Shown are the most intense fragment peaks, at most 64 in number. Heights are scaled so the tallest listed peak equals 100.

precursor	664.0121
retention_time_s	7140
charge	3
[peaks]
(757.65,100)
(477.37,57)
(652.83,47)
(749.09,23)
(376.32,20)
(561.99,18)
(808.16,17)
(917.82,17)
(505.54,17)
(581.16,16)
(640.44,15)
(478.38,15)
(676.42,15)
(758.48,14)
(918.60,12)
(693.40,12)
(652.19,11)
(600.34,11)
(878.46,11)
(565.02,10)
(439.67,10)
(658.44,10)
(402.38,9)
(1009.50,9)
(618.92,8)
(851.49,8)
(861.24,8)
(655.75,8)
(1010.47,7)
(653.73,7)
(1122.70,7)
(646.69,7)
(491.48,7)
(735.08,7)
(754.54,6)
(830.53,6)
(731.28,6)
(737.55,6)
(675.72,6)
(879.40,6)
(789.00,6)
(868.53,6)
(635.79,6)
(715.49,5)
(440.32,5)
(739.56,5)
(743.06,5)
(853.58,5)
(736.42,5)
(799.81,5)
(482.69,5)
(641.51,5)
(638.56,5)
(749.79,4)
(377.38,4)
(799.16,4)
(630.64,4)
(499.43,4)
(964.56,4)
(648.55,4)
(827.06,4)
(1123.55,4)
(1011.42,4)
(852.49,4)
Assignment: (+229.16)-NAWNYMLNNYTK(+229.16)
Estimated probability: 99%
Molecular formula: C85[13C]8H138N20[15N]2O24S
Calculated monoisotopic mass: 1989.0184 Da
Matched intensity: 52%
Bonds covered: 8 of 11
From protein: Methylsterol monooxygenase 1 (MSMO1, Q15800)
Protein positions: 35-46
Protein's organism: Homo sapiens
Order not shown by the fragments: N1-N4
Fragment matches:
y1 376.32
y1 isotope 377.38
y2 477.37
y2 isotope 478.38
y6^2 491.48
b6^2 505.54
b7^2 561.99
b8^2 618.92
y8^2 638.56
y3 640.44
y3 isotope 641.51
prec-18^3 658.44
b4 715.49
y4-18 736.42
y4 754.54
b10^2 757.65
b11^2 808.16
y5-17 851.49
y5-17 isotope 852.49
y5 868.53
b5 878.46
b5 isotope 879.40
y6-17 964.56
b6 1009.50
b7 1122.70
b7 isotope 1123.55

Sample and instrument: The sample under study is from Homo sapiens. Proteins were digested with trypsin. Instrument: Orbitrap Fusion Lumos (fragmentation by CID). Fragment masses are of low resolution, good to about 0.5 m/z.